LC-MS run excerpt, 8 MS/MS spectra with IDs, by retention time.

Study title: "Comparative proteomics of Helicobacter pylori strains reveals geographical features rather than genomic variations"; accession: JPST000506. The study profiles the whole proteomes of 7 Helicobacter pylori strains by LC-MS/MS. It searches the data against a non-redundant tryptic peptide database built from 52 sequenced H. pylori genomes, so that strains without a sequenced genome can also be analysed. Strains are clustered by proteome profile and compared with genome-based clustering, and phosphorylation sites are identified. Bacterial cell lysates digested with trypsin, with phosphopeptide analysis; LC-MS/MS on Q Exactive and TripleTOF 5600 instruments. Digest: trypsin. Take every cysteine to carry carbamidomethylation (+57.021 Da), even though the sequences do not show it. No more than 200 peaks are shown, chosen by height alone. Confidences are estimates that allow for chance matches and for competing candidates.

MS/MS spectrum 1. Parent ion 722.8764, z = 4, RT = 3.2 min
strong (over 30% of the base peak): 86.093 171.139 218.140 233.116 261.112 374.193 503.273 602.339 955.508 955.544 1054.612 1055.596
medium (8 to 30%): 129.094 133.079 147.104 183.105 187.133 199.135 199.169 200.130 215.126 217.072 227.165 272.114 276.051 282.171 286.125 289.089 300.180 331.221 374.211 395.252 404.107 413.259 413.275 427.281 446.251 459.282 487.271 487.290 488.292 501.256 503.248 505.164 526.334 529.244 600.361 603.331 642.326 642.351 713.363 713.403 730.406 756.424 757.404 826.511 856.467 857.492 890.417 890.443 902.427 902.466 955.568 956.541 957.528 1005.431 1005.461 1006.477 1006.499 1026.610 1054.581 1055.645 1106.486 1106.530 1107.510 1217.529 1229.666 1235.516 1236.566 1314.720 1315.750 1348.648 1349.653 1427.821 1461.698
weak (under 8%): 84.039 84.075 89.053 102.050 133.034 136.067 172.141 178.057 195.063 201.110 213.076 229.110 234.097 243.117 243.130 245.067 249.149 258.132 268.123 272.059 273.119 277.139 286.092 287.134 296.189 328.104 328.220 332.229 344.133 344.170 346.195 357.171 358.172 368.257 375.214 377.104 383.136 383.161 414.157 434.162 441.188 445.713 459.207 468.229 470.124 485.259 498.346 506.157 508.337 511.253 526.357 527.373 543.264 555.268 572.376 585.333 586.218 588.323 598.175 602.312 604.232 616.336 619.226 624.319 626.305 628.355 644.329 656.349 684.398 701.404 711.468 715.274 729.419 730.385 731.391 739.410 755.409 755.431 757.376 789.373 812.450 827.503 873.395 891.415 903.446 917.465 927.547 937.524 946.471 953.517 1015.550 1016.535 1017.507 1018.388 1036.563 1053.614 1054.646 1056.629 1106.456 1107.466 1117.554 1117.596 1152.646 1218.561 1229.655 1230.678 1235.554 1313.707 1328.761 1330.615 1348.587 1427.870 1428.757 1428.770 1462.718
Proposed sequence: VVTLIGKDEVPYLILETDCQVGDIAK (0.99)
Chemical formula: C129H214N30O42S; Explained intensity: 24%; Residues the ladder does not order: V1-L4, G6-K7, P11-Y12, D23-K26
Marked peaks: 446.251 y4 | 503.273 y5 | 602.339 y6 | 730.406 y7 | 890.443 y8 | 1005.461 y9 | 1106.530 y10 | 1235.554 y11 | 1348.648 y12 | 1461.698 y13 | 413.275 b4 | 526.357 b5 | 711.468 b7 | 826.511 b8 | 955.544 b9 | 1054.612 b10 | 1314.720 b12 | 1427.821 b13 | 827.503 b15++ | 585.333 y6-NH3 | 873.395 y8-NH3 | 1217.529 y11-H2O | 1330.615 y12-H2O | 937.524 b9-H2O | 927.547 a9 | 328.220 int TLI | 459.207 int LETD | 487.290 int PYLI | 506.157 int ETDC | 729.419 int PYLILE | 956.541 b9 isotope | 1349.653 y12 isotope

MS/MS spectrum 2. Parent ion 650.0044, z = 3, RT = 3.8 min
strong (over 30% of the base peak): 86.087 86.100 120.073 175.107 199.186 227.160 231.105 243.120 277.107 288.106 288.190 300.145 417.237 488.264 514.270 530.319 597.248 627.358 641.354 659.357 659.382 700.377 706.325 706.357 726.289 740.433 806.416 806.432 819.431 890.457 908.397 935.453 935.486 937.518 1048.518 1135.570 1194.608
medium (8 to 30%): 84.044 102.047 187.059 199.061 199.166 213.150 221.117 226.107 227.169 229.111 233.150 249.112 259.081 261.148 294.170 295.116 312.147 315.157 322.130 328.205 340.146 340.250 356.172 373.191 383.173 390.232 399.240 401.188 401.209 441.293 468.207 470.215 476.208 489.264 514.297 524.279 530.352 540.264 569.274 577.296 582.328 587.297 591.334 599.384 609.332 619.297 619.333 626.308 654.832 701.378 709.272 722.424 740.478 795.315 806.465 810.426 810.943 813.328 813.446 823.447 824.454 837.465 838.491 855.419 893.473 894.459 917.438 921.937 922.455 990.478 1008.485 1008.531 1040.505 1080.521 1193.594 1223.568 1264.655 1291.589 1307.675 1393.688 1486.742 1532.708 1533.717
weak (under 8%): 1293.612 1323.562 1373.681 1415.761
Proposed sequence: IVSTGELISSAALSMALER (0.90)
Chemical formula: C83H146N22O29S; Explained intensity: 16%; From protein: Aspartokinase (F7218_04010, A0A7K1P021); Residues the ladder does not order: I1-E6, S10-A11, M15-A16, L17-R19
Marked peaks: 417.237 y3 | 619.333 y5 | 706.357 y6 | 819.431 y7 | 890.457 y8 | 1048.518 y10 | 1135.570 y11 | 587.297 b6 | 700.377 b7 | 399.240 y3-H2O | 401.209 y7-H2O++ | 84.044 immonium E-H2O | 701.378 b7 isotope

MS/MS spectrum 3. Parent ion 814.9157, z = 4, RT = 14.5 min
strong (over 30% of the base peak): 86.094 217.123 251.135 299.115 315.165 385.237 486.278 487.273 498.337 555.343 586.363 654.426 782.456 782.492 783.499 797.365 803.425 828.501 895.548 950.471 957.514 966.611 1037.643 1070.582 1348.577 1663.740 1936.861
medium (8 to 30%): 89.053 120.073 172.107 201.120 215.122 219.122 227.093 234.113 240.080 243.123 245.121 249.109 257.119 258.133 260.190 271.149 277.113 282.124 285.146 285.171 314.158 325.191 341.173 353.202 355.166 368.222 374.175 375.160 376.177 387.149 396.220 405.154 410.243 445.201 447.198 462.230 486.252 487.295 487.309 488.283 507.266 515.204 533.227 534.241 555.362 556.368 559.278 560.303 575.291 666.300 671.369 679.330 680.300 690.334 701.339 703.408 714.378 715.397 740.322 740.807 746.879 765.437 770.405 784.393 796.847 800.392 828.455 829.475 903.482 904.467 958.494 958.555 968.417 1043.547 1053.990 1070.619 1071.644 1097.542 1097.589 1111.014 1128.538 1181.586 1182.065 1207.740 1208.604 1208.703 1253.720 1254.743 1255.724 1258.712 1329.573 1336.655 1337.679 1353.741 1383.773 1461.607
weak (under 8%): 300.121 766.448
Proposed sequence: LHQQLDDMHETMIASEGIGLAAIQVGLPLR (0.90)
Chemical formula: C141H234N40O44S2; Explained intensity: 22%; From protein: Peptide deformylase (def, P56419); Residues the ladder does not order: L1-Q4, L5-T11, I13-A14, S15-G17, A22-I23, L27-R30
Marked peaks: 498.337 y4 | 555.362 y5 | 654.426 y6 | 782.492 y7 | 966.611 y9 | 1037.643 y10 | 1207.740 y12 | 507.266 b4 | 1348.577 b11 | 740.322 b12++ | 1663.740 b14 | 1936.861 b17 | 1053.990 b19++ | 368.222 y3-NH3 | 666.300 b11-NH3++ | 1461.607 b12-H2O | 86.094 immonium L/I | 556.368 y5 isotope | 783.499 y7 isotope

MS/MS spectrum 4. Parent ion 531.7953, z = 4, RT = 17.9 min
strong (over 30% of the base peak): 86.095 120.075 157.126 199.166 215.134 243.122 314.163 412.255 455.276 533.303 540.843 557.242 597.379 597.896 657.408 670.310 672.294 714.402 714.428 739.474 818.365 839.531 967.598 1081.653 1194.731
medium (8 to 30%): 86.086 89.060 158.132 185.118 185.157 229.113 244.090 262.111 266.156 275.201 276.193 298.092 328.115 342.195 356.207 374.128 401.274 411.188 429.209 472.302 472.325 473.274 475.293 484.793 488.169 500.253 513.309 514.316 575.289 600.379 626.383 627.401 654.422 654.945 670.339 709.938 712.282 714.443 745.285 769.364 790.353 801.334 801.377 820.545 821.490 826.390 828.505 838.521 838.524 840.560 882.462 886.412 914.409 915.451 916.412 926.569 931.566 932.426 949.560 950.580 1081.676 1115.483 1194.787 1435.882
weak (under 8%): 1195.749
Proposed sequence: ALENFNELLIEVILTHKK (0.90)
Chemical formula: C98H162N24O28; Explained intensity: 23%; Residues the ladder does not order: A1-F5, E11-V12, T15-H16
Marked peaks: 275.201 y2 | 513.309 y4 | 739.474 y6 | 967.598 y8 | 540.843 y9++ | 597.379 y10++ | 1435.882 y12 | 575.289 b5 | 818.365 b7 | 820.545 y7-H2O | 950.580 y8-NH3 | 475.293 y8-H2O++ | 709.938 y12-NH3++ | 411.188 b4-NH3 | 672.294 b6-NH3 | 801.334 b7-NH3 | 914.409 b8-NH3 | 86.095 immonium L/I

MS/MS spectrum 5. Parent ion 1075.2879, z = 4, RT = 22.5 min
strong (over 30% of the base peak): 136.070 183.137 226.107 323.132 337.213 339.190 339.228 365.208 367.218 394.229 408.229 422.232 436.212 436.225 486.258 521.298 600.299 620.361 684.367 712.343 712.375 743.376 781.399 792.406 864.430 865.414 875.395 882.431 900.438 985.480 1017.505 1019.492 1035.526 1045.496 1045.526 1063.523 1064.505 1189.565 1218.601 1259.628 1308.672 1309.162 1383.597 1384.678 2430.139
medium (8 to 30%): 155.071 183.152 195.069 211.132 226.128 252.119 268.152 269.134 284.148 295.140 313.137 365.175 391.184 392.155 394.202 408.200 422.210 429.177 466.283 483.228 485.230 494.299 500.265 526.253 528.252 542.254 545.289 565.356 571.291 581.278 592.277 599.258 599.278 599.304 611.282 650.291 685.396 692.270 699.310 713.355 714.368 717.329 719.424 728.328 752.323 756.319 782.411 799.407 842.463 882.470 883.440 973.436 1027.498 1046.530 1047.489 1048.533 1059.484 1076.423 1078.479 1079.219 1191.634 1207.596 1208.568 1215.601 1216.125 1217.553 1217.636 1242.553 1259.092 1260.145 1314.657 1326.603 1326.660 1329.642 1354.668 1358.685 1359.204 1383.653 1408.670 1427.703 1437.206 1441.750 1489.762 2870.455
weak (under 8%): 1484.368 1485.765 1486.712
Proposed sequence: IGGHAYLSTYPGPIGVVVSPQLFGLNNYGHIPNLCSLCGR (0.90)
Chemical formula: C194H297N53O54S2; Explained intensity: 29%; Residues the ladder does not order: I1-A5, P11-P13, G15-V16, P20-Y28, I31-N33, S36-R40
Marked peaks: 592.277 y5 | 752.323 y6 | 865.414 y7 | 1189.565 y10 | 1326.660 y11 | 1383.653 y12 | 2430.139 y21 | 1215.601 y21++ | 1259.092 y22++ | 1079.219 y30+++ | 436.225 b5 | 599.304 b6 | 712.375 b7 | 799.407 b8 | 900.438 b9 | 1063.523 b10 | 1314.657 b13 | 1427.703 b14 | 714.368 b14++ | 792.406 b16++ | 1059.484 y9-NH3 | 581.278 b6-H2O | 781.399 b8-H2O | 882.431 b9-H2O | 1045.496 b10-H2O | 600.299 b12-H2O++ | 882.470 b18-H2O++ | 1035.526 a10 | 392.155 int NNY | 883.440 b9-H2O isotope

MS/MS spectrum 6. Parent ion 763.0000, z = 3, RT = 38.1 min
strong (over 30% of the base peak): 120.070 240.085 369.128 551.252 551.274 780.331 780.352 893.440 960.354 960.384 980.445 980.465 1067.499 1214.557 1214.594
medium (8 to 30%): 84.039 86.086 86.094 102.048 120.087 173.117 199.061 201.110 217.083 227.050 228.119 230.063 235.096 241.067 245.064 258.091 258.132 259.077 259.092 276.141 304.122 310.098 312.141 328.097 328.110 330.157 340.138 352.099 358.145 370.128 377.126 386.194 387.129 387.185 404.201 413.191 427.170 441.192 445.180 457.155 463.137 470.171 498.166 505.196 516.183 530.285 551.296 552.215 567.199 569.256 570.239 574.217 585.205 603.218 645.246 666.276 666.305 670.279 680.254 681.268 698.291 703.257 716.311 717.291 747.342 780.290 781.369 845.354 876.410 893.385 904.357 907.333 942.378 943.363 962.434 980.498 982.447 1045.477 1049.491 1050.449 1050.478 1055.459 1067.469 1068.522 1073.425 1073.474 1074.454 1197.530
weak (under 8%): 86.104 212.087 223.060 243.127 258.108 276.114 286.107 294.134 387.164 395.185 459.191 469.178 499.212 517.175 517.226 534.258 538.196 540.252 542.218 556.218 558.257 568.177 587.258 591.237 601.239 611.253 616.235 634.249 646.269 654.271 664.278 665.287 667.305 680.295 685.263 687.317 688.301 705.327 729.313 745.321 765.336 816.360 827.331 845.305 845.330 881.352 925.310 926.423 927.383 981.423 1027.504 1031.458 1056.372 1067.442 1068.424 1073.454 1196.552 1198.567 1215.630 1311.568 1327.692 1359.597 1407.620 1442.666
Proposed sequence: EQEESLEDIFSSLNDFQEK (0.99)
Chemical formula: C98H147N23O40; Explained intensity: 29%; Residues the ladder does not order: E1-Q2, F16-K19
Marked peaks: 551.274 y4 | 276.141 y4++ | 666.305 y5 | 780.352 y6 | 893.440 y7 | 980.465 y8 | 1067.499 y9 | 534.258 y9++ | 1214.557 y10 | 1442.666 y12 | 258.108 b2 | 516.183 b4 | 603.218 b5 | 716.311 b6 | 845.354 b7 | 960.384 b8 | 1073.474 b9 | 387.185 y3-NH3 | 876.410 y7-NH3 | 1049.491 y9-H2O | 1050.478 y9-NH3 | 1196.552 y10-H2O | 1197.530 y10-NH3 | 585.205 b5-H2O | 698.291 b6-H2O | 827.331 b7-H2O | 942.378 b8-H2O | 943.363 b8-NH3 | 1055.459 b9-H2O | 86.094 immonium L/I | 667.305 y5 isotope

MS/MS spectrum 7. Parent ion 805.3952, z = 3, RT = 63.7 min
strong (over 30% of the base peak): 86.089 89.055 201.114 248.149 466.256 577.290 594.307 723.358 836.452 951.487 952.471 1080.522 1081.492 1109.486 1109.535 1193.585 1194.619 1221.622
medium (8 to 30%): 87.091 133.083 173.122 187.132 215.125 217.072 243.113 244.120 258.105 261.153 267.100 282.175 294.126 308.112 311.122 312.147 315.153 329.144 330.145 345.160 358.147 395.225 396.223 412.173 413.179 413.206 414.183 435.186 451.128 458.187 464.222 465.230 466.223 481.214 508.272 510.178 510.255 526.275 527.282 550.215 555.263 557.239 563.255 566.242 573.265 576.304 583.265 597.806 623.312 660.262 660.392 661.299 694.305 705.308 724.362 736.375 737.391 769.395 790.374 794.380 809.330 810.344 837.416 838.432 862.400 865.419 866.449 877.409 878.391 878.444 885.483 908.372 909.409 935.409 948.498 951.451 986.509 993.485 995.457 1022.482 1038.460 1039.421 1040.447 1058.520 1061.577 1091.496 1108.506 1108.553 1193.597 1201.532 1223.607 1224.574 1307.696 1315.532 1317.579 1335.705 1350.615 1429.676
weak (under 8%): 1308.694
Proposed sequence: LSVGIEHEQDLLEDLEQAFTK (0.90)
Chemical formula: C106H168N26O38; Explained intensity: 23%; Residues the ladder does not order: L1-Q9, E16-Q17, F19-K21
Marked peaks: 395.225 y3 | 466.256 y4 | 723.358 y6 | 836.452 y7 | 951.487 y8 | 1080.522 y9 | 1193.597 y10 | 993.485 b9 | 1108.506 b10 | 1221.622 b11 | 576.304 y5-H2O | 577.290 y5-NH3 | 282.175 b3-H2O | 1091.496 b10-NH3 | 837.416 b15-H2O++ | 329.144 int EQA | 724.362 y6 isotope

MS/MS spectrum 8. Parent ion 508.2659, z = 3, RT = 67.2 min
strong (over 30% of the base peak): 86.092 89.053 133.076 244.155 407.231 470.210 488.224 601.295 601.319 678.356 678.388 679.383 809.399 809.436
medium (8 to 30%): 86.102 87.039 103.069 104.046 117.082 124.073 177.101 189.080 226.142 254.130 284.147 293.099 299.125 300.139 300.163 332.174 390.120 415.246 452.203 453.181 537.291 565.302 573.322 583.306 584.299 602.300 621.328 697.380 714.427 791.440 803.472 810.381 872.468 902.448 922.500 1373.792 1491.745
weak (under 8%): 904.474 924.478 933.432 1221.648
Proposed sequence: STLADIIMGLTYPK (0.90)
Chemical formula: C69H115N15O21S; Explained intensity: 26%; Residues the ladder does not order: S1-L3, A4-I6, L10-T11, Y12-K14
Marked peaks: 407.231 y3 | 678.388 y6 | 809.436 y7 | 922.500 y8 | 1221.648 y11 | 601.319 b6 | 902.448 b9 | 583.306 b6-H2O | 573.322 a6